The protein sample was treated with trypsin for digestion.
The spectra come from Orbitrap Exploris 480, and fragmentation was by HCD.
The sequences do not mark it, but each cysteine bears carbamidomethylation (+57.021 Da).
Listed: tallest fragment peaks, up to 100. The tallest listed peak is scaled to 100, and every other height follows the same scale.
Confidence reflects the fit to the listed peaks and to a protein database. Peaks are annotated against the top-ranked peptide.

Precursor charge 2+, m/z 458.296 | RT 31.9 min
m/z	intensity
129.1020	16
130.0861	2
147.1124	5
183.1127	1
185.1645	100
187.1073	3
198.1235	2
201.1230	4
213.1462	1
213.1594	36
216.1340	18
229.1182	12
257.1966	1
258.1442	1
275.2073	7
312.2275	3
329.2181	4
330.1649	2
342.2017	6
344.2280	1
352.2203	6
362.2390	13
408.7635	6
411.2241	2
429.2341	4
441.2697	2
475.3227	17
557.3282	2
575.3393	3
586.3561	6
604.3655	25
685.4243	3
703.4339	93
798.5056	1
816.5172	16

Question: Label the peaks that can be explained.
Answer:
| m/z | ion |
|---|---|
| 147.1124 | y1 +K |
| 275.2073 | y2 +K |
| 362.2390 | y3 +S |
| 475.3227 | y4 +I |
| 604.3655 | y5 +E |
| 703.4339 | y6 +V |
| 352.2203 | y6++ |
| 816.5172 | y7 +I |
| 408.7635 | y7++ |
| 213.1594 | b2 +VI |
| 312.2275 | b3 +V |
| 441.2697 | b4 +E |
| 129.1020 | y1-H2O |
| 130.0861 | y1-NH3 |
| 257.1966 | y2-H2O |
| 344.2280 | y3-H2O |
| 586.3561 | y5-H2O |
| 685.4243 | y6-H2O |
| 798.5056 | y7-H2O |
| 185.1645 | a2 |
| 183.1127 | internal IS-H2O |
| 198.1235 | internal SK-H2O |
| 201.1230 | internal IS |
| 216.1340 | internal SK |
| 229.1182 | internal VE |
| 329.2181 | internal ISK |
| 330.1649 | internal EIS |
| 342.2017 | internal IVE |
| 429.2341 | internal VEIS |

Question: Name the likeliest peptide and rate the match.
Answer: VIVEISKK (0.99)

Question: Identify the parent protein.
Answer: Beta-conglycinin alpha' subunit (CG-1, P11827, Glycine max), residues 391 to 398; it is shared, with other genes numbering 5.